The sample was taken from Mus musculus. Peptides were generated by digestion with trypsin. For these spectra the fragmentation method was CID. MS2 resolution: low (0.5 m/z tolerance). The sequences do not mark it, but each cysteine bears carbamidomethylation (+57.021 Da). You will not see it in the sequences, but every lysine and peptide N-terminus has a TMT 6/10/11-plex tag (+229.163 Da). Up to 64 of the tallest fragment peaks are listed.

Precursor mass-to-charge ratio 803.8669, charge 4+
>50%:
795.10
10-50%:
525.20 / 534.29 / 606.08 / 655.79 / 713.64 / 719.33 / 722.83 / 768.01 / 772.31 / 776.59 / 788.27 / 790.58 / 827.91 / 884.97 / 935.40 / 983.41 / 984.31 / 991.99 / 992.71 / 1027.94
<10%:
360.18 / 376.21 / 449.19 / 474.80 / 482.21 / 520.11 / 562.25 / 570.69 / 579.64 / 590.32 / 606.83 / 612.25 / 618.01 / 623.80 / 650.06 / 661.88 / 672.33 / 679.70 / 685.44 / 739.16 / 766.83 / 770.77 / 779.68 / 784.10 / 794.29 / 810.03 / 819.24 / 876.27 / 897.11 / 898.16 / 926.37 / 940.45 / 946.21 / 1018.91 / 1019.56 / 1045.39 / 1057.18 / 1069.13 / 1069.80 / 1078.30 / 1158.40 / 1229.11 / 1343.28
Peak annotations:
y1: 376.21
b6(2+): 449.19
b10(2+): 672.33
y7(2+) or y14(3+): 719.33
b11(2+): 722.83
y9(2+): 827.91
y10(2+): 884.97
y11(2+): 935.40
y12-18(2+): 983.41
y12(2+): 992.71
y13(2+): 1027.94
b16(2+): 1045.39
What it could be: {"YADCASCTANTNGCQWCDDKK": "99%"}
Modified residues: only the fixed ones | Calculated monoisotopic mass: 3211.4400 Da | Precursor error: -0.5 ppm | Backbone bonds with an ion: 8 of 20 | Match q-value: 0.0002 | Source protein: Attractin-like protein 1 (Atrnl1, Q6A051) | Residues: 669-689 | Organism: Mus musculus | Order not fixed by the main ion series: Y1-S6, C7-T8, G13-W16, C17-K20